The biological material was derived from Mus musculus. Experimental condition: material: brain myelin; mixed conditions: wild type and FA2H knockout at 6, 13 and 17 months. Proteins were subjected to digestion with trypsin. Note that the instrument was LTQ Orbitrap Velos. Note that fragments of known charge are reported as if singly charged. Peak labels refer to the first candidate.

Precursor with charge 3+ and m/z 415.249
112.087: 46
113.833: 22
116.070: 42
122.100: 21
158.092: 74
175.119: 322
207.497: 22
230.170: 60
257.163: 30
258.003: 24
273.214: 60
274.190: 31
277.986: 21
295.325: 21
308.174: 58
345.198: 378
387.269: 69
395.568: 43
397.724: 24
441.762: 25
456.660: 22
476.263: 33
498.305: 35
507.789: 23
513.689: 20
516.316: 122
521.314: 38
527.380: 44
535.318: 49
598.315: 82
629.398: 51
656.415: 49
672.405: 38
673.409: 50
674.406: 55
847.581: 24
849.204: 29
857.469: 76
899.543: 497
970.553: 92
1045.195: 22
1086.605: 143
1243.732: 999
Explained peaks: 175.119: y1; 274.190: y2; 387.269: y3; 516.316: y4; 629.398: y5; 899.543: y7; 345.198: b1; 308.174: b3^2+; 857.469: b5; 970.553: b6; 535.318: b7^2+; 158.092: y1-NH3; 257.163: y2-NH3; 498.305: y4-H2O; 441.762: y7-NH3^2+; 598.315: b3-NH3; 1243.732: p; 112.087: Imm-R-NH3; 230.170: tag ion
Peptide call: (tmt)-DNRIELVR
Certainty: confident
PTMs: a TMT 6/10/11-plex tag on the N-terminus | Calculated mass: 1242.7247 Da | Bond coverage: 6 of 7 | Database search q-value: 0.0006 | Organism: Mus musculus | Precursor neutral mass: 1242.725 Da | Order not shown by the fragments: N2-R3